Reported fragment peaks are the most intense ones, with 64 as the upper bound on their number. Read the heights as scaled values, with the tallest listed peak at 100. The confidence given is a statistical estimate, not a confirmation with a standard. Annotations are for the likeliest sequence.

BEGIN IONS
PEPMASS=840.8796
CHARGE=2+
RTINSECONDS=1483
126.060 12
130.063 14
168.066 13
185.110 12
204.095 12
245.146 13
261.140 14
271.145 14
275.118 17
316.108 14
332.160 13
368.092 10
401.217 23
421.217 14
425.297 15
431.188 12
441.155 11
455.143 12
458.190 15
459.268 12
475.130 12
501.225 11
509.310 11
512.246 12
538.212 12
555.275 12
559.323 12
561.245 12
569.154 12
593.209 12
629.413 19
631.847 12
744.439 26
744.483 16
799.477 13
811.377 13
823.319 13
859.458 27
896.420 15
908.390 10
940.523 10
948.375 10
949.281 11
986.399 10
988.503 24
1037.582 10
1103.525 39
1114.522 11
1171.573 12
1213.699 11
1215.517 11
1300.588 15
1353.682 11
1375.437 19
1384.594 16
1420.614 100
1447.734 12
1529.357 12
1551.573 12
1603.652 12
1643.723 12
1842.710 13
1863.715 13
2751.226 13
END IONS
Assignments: b12 at 1420.61; b9 at 1103.53; b7 at 859.46; b6 at 744.44; b8 at 988.50; b5 at 629.41; y2 at 261.14; int(DDED) at 475.13
Matches:
* FLRVLDDEDSDDLE (very likely)
PTMs: none; Chemical formula: C71H109N17O30; Calculated mass: 1679.7526 Da; Precursor mass error: -4.7 ppm; Intensity explained: 27%; Bond coverage: 6 of 13; Precursor neutral mass: 1679.745 Da; Residues the ladder does not order: F1-L5, S10-D12, L13-E14

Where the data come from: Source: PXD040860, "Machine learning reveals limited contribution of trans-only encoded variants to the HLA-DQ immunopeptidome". organism=Homo sapiens. The sample: run type: fraction series; strain: IHW09084; material: HLA-homozygous B lymphoblastoid cells; medium: RPMI with 15% fetal bovine serum and sodium pyruvate; extract: HLA-DQ-bound peptides (SPVL3 antibody affinity eluate); fraction: RP-HPLC fraction 21. Peptides analyzed as is, no protease digest. Instrument = TripleTOF 5600.